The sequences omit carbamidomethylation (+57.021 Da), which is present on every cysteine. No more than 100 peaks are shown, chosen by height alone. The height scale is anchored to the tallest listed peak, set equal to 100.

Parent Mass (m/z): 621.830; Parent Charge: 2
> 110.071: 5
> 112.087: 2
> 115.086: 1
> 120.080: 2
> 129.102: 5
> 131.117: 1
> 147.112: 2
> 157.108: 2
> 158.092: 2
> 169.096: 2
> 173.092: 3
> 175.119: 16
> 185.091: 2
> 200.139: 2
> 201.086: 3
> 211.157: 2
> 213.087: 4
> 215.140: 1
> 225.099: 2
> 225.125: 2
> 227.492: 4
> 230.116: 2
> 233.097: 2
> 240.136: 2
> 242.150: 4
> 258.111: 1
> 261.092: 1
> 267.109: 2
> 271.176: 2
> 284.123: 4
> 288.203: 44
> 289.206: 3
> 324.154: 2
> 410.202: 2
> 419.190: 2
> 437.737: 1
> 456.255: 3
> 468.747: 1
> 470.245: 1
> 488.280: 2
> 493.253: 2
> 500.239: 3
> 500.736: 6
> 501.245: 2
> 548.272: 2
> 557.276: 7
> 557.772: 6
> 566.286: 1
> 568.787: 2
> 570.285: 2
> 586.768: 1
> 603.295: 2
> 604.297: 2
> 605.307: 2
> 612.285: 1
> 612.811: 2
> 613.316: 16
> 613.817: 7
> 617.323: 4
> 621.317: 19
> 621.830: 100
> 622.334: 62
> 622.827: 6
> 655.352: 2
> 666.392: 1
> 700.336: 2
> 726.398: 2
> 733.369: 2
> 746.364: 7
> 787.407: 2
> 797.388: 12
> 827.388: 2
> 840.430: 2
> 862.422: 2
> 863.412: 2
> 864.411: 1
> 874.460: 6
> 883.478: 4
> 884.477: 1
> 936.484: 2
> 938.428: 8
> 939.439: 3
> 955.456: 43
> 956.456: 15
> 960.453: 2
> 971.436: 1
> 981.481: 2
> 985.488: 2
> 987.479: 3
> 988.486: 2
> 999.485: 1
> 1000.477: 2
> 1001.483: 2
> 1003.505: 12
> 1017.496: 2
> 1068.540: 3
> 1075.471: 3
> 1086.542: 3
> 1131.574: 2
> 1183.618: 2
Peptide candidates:
- RVAEQAANDLR: 99%
Modifications: none
Intensity explained: 63%
Cleavages seen: 8 of 10
Protein match: Myosin heavy chain 14 (MYH14, A0AAA9S4Q7)
Residues: 1647-1657
Species: Bos taurus
Explained peaks:
112.087  imm(R-NH3)
157.108  y1-H2O+
158.092  y1-NH3+
173.092  internal-AE-CO
175.119  y1+
201.086  internal-AE
271.176  y2-NH3+
288.203  y2+
289.206  y2+ 13C
456.255  b4+
500.239  y4-NH3+
501.245  y4-NH3+ 13C
613.316  prec-NH3++
613.817  prec-NH3++ 13C
621.830  prec++
622.334  prec++ 13C
655.352  b6+
726.398  b7+
787.407  y7+
840.430  b8+
938.428  b9-NH3+
939.439  b9-NH3+ 13C
955.456  b9+
956.456  b9+ 13C
987.479  y9+
988.486  y9+ 13C
1068.540  b10+
1086.542  y10+
Another precursor seems to contribute: IQEKEEELAR [z=2] - b2+ 242.150, y4+ 488.280, y5+ 617.323, y6+ 746.364, y7+ 874.460, y8+ 1003.505

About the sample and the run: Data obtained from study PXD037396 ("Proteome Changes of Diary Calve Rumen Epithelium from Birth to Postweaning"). The sample is from Bos taurus. Experimental condition: strain: Holstein; material: rumen epithelium. The proteins underwent trypsin digestion. Recorded with HCD fragmentation (instrument: Q Exactive HF).